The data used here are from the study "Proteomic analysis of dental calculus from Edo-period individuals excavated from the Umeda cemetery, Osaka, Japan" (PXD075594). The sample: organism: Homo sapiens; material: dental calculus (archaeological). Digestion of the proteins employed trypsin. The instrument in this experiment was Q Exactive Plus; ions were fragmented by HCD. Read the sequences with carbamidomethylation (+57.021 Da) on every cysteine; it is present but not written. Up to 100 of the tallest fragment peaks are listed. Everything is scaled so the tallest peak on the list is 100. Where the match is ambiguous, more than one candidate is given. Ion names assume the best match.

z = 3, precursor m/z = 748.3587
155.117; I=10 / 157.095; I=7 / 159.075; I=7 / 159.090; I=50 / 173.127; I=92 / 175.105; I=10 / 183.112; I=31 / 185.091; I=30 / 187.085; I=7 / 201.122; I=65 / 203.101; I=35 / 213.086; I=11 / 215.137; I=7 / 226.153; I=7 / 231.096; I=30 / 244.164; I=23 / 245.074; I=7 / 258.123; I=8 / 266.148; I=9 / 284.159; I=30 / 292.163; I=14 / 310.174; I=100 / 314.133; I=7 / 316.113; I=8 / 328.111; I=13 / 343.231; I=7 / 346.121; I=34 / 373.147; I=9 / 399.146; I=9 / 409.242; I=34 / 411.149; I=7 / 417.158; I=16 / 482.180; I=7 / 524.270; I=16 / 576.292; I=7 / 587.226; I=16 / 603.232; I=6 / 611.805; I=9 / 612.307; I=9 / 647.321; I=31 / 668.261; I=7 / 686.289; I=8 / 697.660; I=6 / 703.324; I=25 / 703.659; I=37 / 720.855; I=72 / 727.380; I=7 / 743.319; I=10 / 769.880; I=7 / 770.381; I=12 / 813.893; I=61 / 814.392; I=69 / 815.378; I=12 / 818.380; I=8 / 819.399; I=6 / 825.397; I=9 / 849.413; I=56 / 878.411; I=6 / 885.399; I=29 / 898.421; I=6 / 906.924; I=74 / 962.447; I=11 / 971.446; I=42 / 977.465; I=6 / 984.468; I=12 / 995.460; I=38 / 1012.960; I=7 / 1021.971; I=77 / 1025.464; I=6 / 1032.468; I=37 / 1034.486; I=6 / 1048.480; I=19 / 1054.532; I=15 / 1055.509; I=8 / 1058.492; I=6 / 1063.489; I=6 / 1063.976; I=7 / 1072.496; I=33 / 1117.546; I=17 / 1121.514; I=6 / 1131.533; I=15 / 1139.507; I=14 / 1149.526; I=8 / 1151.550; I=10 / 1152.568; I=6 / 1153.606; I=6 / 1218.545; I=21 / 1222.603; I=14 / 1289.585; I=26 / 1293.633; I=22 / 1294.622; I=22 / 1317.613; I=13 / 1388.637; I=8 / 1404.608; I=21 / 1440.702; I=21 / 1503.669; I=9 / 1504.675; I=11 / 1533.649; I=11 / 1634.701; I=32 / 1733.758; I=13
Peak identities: int(PS-CO) (157.095), int(GT) (159.075), imm W (159.090), a_2 (173.127), int(TT-CO) (175.105), b_2-H2O (183.112), int(PS) (185.091), b_2 (201.122), int(TT) (203.101), int(TE-H2O) (213.086), int(TE) (231.096), int(ED) (245.074), int(AW) (258.123), b_3-H2O (284.159), y_2-H2O (292.163), y_2 (310.174), int(EDA) (316.113), int(TED-H2O) (328.111), int(TED) (346.121), int(DAW) (373.147), y_3 (409.242), int(TEDA) (417.158), y_4 (524.270), int(PSGTED) (587.226), y_11^2 (611.805), y_11^2 iso1 (612.307), y_12^2 (647.321), y_13^2 (720.855), y_14^2 (813.893), y_14^2 iso1 (814.392), y_15^2 (849.413), y_16^2 (906.924), y_17-H2O^2 (962.447), y_17^2 (971.446), y_9 (995.460), y_18-H2O^2 (1012.960), y_18^2 (1021.971), y_19-H2O^2 (1063.489), y_19-NH3^2 (1063.976), y_19^2 (1072.496), y_11 (1222.603), y_12 (1293.633), y_13 (1440.702)
Assignment: VTTEDAWFAARPSGTEDVYK
How sure: confident
Calculated mass: 2242.0542 Da; Explained intensity: 66%; Observed mass: 2242.054 Da